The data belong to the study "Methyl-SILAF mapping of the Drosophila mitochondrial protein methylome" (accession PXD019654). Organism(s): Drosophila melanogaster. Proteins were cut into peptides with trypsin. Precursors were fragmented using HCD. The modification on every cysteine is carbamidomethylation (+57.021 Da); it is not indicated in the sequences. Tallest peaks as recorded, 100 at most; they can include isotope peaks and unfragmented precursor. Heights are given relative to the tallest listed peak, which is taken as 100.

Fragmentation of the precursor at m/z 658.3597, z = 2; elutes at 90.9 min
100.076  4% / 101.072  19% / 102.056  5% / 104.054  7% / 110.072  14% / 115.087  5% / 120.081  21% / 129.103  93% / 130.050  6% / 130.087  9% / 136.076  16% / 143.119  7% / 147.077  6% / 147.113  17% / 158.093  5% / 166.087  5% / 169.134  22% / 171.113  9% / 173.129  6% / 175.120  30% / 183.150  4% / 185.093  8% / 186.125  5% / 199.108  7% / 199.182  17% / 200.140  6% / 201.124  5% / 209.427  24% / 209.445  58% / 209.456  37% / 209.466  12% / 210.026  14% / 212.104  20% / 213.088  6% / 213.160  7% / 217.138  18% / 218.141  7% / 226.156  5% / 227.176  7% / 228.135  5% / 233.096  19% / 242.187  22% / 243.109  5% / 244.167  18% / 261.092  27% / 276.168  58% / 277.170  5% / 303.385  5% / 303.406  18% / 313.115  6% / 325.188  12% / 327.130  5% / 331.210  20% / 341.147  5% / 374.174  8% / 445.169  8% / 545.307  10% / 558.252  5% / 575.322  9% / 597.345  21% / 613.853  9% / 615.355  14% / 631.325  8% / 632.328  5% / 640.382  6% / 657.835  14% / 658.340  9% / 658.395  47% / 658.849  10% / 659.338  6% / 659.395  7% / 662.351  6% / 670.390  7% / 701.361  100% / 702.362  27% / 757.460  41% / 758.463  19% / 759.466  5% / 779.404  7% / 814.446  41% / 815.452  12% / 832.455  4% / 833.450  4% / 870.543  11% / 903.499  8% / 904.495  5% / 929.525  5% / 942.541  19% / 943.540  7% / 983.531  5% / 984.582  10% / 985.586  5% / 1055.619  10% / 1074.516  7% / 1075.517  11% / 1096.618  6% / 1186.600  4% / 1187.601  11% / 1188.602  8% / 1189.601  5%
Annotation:
- 102.056: a1+
- 104.054: immonium M
- 158.093: y1-NH3+
- 175.120: y1+
- 233.096: a2+
- 261.092: b2+
- 276.168: y2+
- 277.170: y2+ isotope
- 325.188: internal-LPN
- 374.174: b3+
- 597.345: b5-H2O+
- 615.355: b5+
- 701.361: y6+
- 702.362: y6+ isotope
- 814.446: y7+
- 815.452: y7+ isotope
- 942.541: y8+
- 943.540: y8+ isotope
- 1055.619: y9+
Best candidate: EMLKLPNVDTR [0.99]
Monoisotopic mass: 1314.6966 Da
Precursor mass error: +6.3 ppm
Intensity explained: 30%
Protein: NADPH:adrenodoxin oxidoreductase, mitochondrial (dare, Q9V3T9)
Species: Drosophila melanogaster
Residues whose order the peaks leave open: E1-M2, P6-D9